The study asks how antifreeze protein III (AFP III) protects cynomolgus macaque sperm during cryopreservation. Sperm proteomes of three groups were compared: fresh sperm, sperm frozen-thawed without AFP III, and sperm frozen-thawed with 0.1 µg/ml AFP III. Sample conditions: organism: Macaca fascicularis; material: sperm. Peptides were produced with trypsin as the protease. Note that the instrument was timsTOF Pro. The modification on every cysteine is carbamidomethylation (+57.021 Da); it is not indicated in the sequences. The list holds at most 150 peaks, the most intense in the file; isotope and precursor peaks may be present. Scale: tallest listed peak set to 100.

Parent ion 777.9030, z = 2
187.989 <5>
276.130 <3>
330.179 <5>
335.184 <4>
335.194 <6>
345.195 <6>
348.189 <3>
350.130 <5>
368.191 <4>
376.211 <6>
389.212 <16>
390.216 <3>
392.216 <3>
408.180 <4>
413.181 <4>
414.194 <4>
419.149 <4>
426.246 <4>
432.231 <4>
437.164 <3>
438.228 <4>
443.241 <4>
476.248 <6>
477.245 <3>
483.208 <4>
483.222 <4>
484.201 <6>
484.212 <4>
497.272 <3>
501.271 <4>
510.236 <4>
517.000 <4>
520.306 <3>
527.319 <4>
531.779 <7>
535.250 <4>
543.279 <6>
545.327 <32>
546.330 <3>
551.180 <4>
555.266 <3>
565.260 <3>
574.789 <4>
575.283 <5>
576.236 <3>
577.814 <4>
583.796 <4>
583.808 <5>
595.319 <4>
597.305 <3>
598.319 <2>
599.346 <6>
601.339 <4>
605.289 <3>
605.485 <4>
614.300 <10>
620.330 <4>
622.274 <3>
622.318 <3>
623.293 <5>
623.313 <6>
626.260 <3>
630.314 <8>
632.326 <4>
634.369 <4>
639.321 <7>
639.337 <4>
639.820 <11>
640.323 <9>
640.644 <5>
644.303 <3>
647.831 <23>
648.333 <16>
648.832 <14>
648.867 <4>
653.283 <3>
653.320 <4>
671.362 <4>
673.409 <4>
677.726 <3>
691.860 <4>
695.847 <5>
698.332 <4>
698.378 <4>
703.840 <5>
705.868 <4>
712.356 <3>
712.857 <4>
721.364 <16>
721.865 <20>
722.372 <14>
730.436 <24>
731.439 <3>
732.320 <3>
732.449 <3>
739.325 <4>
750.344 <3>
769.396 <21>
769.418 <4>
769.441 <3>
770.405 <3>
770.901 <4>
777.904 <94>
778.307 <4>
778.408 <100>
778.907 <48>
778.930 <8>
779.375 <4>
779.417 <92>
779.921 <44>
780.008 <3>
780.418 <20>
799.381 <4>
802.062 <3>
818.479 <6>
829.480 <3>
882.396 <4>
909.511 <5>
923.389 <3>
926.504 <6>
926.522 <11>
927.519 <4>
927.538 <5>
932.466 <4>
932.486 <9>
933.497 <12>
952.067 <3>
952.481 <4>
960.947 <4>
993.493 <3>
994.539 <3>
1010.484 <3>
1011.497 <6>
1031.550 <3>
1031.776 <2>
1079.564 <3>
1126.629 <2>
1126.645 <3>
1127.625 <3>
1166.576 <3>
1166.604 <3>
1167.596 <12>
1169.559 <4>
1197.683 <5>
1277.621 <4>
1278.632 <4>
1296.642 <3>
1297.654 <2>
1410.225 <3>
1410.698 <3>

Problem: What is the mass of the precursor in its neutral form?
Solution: 1553.791 Da, from (m/z − 1.00728) × 2.

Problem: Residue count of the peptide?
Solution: 14 amino acid residues.

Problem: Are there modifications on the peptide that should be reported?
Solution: No reportable modification.

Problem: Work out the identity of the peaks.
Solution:
y3	335.194
SFD internal	350.130
b3	389.212
b3 isotope	390.216
SFDS internal	437.164
b4	476.248
y5-H2O	527.319
y10-NH3++	531.779
y5	545.327
y5 isotope	546.330
y11-H2O++	574.789
y11-NH3++	575.283
y11++	583.808
a5	595.319
b5	623.313
y12-NH3++	639.321
y12-NH3++ isotope	639.820
y12-NH3++ 2nd isotope	640.323
y12++	647.831
y12++ isotope	648.333
y12++ 2nd isotope	648.832
y6	673.409
b13-H2O++	695.847
y13-H2O++	712.356
y13-NH3++	712.857
y13++	721.364
y13++ isotope	721.865
y13++ 2nd isotope	722.372
y7	730.436
y7 isotope	731.439
prec-NH3++	769.396
prec++	777.904
prec++ isotope	778.408
prec++ 2nd isotope	778.907
b8	882.396
y9	932.486
b9	1010.484
y10	1079.564
y11	1166.604
y12-NH3	1277.621
y12-NH3 isotope	1278.632

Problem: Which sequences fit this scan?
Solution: IFQSFDSGKPLTSK
Est. probability: 0.99
Next best: none in contention